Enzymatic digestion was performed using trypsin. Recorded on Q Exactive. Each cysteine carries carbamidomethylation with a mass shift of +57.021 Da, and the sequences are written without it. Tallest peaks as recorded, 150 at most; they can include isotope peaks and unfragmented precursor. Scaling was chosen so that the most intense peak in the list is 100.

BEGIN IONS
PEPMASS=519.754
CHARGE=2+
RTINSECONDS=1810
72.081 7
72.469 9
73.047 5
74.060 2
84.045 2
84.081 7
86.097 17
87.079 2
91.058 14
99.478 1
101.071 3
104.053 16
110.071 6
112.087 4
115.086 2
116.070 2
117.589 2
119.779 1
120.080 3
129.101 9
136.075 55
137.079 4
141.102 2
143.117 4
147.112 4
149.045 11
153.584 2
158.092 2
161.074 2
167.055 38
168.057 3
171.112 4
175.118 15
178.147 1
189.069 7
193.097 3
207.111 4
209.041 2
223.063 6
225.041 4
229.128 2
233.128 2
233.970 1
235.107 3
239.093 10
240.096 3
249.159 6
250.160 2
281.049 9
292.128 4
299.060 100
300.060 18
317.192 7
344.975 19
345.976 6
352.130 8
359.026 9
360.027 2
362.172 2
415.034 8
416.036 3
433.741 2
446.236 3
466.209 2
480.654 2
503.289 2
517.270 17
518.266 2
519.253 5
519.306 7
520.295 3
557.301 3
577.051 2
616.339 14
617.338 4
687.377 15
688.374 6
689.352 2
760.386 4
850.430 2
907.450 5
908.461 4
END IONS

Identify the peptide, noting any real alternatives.
1. MGYAVAEAAR (high)

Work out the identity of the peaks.
72.081 is imm(V); 84.045 is imm(E-H2O); 104.053 is imm(M); 112.087 is imm(R-NH3); 136.075 is imm(Y); 137.079 is imm(Y) M+1; 158.092 is y1-NH3; 161.074 is a2; 175.118 is y1; 189.069 is b2; 229.128 is y2-NH3; 292.128 is GYA internal; 317.192 is y3; 352.130 is b3; 446.236 is y4; 517.270 is y5; 616.339 is y6; 617.338 is y6 M+1; 687.377 is y7; 688.374 is y7 M+1; 850.430 is y8; 907.450 is y9; 908.461 is y9 M+1

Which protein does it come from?
Coenzyme A biosynthesis bifunctional protein CoaBC (coaBC, A0A0K2GCB7), residues 222 to 231.